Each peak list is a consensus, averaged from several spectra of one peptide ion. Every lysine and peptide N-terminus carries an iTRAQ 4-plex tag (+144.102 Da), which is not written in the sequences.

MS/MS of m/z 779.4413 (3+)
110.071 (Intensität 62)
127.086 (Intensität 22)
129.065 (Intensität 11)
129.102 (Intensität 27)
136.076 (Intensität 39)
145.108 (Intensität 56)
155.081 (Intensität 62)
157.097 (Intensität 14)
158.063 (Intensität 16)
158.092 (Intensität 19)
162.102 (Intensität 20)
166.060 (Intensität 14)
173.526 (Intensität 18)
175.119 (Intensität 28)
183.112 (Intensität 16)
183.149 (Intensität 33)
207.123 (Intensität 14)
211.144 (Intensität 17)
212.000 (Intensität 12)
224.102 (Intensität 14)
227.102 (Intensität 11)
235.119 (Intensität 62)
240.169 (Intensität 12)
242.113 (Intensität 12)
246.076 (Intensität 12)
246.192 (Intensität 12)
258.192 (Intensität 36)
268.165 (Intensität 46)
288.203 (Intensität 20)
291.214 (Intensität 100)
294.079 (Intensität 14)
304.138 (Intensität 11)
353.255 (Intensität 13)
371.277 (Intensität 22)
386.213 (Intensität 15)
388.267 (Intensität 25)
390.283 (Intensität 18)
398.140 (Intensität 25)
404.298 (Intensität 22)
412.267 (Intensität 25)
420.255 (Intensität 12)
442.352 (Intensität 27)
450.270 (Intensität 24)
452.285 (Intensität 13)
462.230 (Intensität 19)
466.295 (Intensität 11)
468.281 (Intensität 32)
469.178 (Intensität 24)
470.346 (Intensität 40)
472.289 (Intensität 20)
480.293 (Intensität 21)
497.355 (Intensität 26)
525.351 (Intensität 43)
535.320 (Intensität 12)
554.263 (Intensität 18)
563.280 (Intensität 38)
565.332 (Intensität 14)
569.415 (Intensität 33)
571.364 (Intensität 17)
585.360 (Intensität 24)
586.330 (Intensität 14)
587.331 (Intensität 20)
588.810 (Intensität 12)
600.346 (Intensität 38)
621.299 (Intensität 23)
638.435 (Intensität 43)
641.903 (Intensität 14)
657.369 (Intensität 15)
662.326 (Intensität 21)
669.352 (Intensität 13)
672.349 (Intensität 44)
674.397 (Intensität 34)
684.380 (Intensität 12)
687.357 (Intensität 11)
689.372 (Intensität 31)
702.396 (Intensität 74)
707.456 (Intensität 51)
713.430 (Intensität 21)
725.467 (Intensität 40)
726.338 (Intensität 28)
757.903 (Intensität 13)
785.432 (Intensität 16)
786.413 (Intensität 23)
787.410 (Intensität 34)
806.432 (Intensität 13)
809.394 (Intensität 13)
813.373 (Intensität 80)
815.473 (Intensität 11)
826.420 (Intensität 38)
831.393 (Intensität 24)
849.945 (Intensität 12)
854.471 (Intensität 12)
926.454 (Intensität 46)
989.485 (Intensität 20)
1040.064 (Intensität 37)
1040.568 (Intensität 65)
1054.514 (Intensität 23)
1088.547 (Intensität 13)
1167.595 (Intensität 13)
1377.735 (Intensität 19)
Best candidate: IPGLLSPHPLLQLSYTATDR
Certainty: 0.99
Runners-up: none in contention
Monoisotopic mass: 2335.3022 Da | Intensity explained: 41% | Bonds covered: 15 of 19 | Order not shown by the fragments: P2-G3, P9-L10, A17-D19
Peaks accounted for:
* 110.071 = immonium H
* 136.076 = immonium Y
* 145.108 = tag ion
* 158.092 = y1-NH3
* 175.119 = y1
* 258.192 = b1
* 268.165 = internal PGL
* 412.267 = b3
* 452.285 = internal PLLQ
* 462.230 = y4
* 468.281 = internal PGLLS
* 480.293 = b8++
* 497.355 = a4
* 525.351 = b4
* 563.280 = y5
* 565.332 = internal PGLLSP
* 585.360 = b10++
* 638.435 = b5
* 641.903 = b11++
* 689.372 = y12++
* 707.456 = b6-H2O
* 725.467 = b6
* 726.338 = y6
* 757.903 = y13++
* 806.432 = y14++
* 813.373 = y7
* 849.945 = y15++
* 926.454 = y8
* 1040.064 = y19++
* 1040.568 = y19++ M+1
* 1054.514 = y9
* 1167.595 = y10
* 1377.735 = y12

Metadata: The sample is from Plasmodium falciparum. The fragmentation method was HCD.